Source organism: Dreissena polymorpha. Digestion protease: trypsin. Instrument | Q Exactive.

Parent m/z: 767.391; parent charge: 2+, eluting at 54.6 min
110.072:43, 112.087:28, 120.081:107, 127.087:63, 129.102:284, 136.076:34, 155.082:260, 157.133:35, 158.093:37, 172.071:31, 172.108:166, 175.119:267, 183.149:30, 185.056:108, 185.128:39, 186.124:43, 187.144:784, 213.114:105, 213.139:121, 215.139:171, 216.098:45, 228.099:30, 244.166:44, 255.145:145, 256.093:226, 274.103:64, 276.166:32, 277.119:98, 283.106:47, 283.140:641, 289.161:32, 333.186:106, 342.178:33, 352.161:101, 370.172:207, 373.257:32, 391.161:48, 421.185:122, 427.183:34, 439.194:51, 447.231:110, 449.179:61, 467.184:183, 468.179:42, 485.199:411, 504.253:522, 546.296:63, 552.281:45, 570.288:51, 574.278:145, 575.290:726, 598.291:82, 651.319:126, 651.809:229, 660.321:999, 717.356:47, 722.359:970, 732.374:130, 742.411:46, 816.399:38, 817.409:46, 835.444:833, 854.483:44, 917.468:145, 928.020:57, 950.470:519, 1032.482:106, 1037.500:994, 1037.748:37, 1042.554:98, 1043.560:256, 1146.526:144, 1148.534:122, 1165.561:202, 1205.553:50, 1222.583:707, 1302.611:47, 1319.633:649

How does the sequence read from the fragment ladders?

Precursor record: m/z 767.391 | charge 2+ | neutral mass 1532.767 Da.

Take water plus a proton (19.018) as the start and read the y series from the C-terminus:
y1 175.119: +156.101 = R
y2 276.166: +101.047 = T
y3 333.186: +57.020 = G
y4 447.231: +114.045 = N
y5 504.253: +57.022 = G
y6 575.290: +71.037 = A
y7 722.359: +147.069 = F
y8 835.444: +113.085 = L/I
y9 950.470: +115.026 = D
y10 1037.500: +87.030 = S
y11 1165.561: +128.061 = Q
y12 1222.583: +57.022 = G
y13 1319.633: +97.050 = P
Last y ion to whole peptide (MH+): 214.14 = tentatively L/I + T, order unknown

From these steps alone: [214.14]PGQSDLFAGNGTR. L = Leu or Ile.

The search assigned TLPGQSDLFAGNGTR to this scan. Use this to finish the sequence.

- TL: calculated 214.132, observed 214.14
The peptide's calculated mass is 1532.758 Da.

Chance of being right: 99%
Marked peaks:
660.32,y13^2
1037.50,y10
722.36,y7
835.44,y8
187.14,a2
575.29,y6
1222.58,y12
1319.63,y13
283.14,internal PGQ
504.25,y5
950.47,y9
485.20,internal PGQSD
175.12,y1
155.08,internal PG
651.81,y13-17^2
370.17,internal PGQS
1165.56,y11
215.14,b2
574.28,y11-18^2
651.32,y13-18^2
1148.53,y11-17
447.23,y4
120.08,immonium F
333.19,y3
127.09,internal PG-28
1205.55,y12-17
1302.61,y13-17
216.10,internal QS
158.09,y1-17
276.17,y2
172.07,internal GN
112.09,immonium R-17